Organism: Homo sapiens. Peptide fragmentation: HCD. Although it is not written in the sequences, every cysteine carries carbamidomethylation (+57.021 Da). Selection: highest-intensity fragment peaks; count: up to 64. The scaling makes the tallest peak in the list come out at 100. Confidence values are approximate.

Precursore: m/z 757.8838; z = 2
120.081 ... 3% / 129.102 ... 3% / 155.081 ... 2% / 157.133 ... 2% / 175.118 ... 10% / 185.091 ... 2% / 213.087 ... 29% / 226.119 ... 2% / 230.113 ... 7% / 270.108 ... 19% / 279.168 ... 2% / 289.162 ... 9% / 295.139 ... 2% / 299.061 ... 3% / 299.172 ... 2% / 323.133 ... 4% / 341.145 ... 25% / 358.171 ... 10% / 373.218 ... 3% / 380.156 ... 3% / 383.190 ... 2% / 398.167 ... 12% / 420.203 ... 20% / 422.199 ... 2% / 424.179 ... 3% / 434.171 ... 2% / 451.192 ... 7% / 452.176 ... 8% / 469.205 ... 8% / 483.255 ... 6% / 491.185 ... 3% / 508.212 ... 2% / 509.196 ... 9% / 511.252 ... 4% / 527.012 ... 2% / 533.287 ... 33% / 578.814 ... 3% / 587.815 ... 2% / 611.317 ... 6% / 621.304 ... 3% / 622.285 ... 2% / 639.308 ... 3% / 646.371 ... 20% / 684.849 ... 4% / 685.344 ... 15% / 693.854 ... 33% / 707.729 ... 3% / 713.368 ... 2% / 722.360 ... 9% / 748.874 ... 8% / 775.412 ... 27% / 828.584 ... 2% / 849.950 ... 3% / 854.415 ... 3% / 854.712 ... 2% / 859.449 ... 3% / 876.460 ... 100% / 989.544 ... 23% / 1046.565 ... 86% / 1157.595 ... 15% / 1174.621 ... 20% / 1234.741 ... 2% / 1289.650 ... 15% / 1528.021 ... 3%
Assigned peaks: 155.081 = int. GP | 175.118 = y1 | 185.091 = int. PD-CO | 213.087 = int. PD | 226.119 = b3 | 270.108 = int. GPD | 289.162 = y2 | 299.172 = int. QGI | 323.133 = b4-H2O | 341.145 = b4 | 398.167 = int. GPDQ | 420.203 = y3 | 451.192 = b5-H2O | 452.176 = b5-NH3 | 469.205 = b5 | 508.212 = b6-H2O | 509.196 = b6-NH3 | 511.252 = int. PDQGI | 533.287 = y4 | 578.814 = y10-H2O 2+ | 587.815 = y10 2+ | 611.317 = a7 | 621.304 = b7-H2O | 622.285 = b7-NH3 | 639.308 = b7 | 646.371 = y5 | 684.849 = y12-H2O 2+ | 685.344 = y12-NH3 2+ | 693.854 = y12 2+ | 722.360 = y13 2+ | 748.874 = precursor-H2O 2+ | 775.412 = y6 | 876.460 = y7 | 989.544 = y8 | 1046.565 = y9 | 1157.595 = y10-NH3 | 1174.621 = y10 | 1289.650 = y11
Candidate sequences:
- AGPDQGITEILMNR - high
Mods: none
Calculated mass: 1513.7559 Da
Mass error: -1.9 ppm
Explained intensity: 88%
Species: Homo sapiens
Neutral mass: 1513.753 Da